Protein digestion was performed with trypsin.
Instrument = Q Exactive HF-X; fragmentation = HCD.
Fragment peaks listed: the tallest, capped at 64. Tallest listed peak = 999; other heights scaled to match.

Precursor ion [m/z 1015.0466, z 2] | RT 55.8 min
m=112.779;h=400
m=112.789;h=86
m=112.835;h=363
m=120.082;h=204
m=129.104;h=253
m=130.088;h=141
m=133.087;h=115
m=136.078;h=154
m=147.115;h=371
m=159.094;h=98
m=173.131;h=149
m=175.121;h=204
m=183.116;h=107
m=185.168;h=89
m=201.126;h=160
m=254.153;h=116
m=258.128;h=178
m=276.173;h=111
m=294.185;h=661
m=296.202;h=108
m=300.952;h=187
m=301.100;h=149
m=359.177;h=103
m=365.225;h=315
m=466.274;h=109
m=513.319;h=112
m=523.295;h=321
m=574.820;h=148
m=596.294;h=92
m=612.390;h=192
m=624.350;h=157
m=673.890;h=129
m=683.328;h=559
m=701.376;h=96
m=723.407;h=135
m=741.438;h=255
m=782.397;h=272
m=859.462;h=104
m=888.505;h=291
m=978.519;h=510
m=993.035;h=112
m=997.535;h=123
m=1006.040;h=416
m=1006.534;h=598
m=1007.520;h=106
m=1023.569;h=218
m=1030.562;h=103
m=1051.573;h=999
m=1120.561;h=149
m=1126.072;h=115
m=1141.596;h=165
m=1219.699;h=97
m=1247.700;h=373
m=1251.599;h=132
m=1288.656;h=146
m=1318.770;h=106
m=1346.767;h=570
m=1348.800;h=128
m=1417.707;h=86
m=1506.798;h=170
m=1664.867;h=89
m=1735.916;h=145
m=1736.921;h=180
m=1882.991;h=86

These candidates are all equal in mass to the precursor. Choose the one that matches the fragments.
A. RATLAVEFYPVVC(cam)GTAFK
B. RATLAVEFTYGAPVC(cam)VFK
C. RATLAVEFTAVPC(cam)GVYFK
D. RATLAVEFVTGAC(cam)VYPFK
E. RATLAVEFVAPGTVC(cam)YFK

Choose A, RATLAVEFYPVVC(cam)GTAFK. Matched b and y ions: 23 for A, 9 for B, 9 for C, 9 for D and 9 for E.

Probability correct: 0.99
Peaks accounted for: 120.082 Imm-F | 129.104 y1-H2O+ | 130.088 y1-NH3+ | 136.078 Imm-Y | 147.115 y1+ | 276.173 y2-H2O+ | 294.185 y2+ | 296.202 PVV internal | 359.177 VVC(cam) internal | 365.225 y3+ | 466.274 y4+ | 513.319 b5+ | 523.295 y5+ | 574.820 b10++ | 612.390 b6+ | 624.350 b11++ | 673.890 b12++ | 683.328 y6+ | 741.438 b7+ | 782.397 y7+ | 859.462 b16-H2O++ | 888.505 b8+ | 978.519 y9+ | 1006.040 prec-H2O++ | 1006.534 prec-NH3++ | 1051.573 b9+ | 1141.596 y10+ | 1219.699 a11+ | 1247.700 b11+ | 1288.656 y11+ | 1318.770 a12+ | 1346.767 b12+ | 1417.707 y12+ | 1506.798 b13+ | 1664.867 b15+ | 1735.916 b16+ | 1736.921 b16+ isotope | 1882.991 b17+